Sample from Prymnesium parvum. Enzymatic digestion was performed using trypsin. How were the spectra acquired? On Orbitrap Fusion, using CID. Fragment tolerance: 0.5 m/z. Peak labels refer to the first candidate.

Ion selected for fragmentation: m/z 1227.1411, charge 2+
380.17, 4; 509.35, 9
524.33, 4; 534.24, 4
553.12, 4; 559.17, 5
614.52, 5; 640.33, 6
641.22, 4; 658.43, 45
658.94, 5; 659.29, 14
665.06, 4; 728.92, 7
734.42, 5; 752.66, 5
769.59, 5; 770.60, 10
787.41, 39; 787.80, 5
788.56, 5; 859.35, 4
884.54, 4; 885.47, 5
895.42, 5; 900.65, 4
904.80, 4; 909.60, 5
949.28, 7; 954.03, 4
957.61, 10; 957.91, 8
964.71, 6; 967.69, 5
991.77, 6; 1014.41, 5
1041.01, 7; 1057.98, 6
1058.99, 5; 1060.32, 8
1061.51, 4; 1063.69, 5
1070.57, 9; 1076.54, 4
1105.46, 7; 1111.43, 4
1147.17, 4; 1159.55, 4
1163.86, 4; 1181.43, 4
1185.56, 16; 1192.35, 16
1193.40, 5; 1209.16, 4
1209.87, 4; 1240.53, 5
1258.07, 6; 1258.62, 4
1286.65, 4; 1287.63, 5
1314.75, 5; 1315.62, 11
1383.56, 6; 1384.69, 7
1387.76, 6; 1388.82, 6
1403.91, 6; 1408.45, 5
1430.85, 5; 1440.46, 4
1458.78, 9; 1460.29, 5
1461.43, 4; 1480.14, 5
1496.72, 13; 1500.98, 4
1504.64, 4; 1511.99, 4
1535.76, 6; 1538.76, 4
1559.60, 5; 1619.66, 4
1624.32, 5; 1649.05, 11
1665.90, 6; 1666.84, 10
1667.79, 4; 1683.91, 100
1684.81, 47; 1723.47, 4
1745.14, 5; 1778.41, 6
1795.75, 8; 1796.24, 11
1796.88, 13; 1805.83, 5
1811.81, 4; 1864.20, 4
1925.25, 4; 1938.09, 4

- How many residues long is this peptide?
  Residue count: 24.

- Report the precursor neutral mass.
  Take the m/z, subtract 1.00728, multiply what remains by 2, and you get 2452.268 Da.

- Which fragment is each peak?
  658.43  y6
787.41  y7 +E
900.65  y8 +L
957.61  y9 +G
1070.57  y10 +L
1185.56  y11 +D
1286.65  y12 +T
1387.76  y13 +T
1458.78  y14 +A
1683.91  y16 +PQ
1811.81  y17 +Q
770.60  b8
1496.72  b15
1666.84  b17 +GL
1796.24  b18 +E
640.33  y6-H2O
1665.90  y16-H2O
1535.76  b16-H2O
1649.05  b17-H2O
614.52  a7
967.69  a10
1388.82  y13+i
1667.79  b17+i
1684.81  y16+i

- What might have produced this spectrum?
  LLISSGAQPQATTDLGLEPSDLAR
Probability correct: 0.99

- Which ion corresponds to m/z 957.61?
  m/z 957.61 corresponds to y9, i.e. the last 9 residues (GLEPSDLAR), charge 1+.

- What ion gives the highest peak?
  m/z 1683.91 is identified as y16, representing the last 16 residues (PQATTDLGLEPSDLAR), charge 1+.

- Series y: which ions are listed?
  y6, y7, y8, y9, y10, y11, y12, y13, y14, y16 and y17.

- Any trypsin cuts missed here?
  None were missed.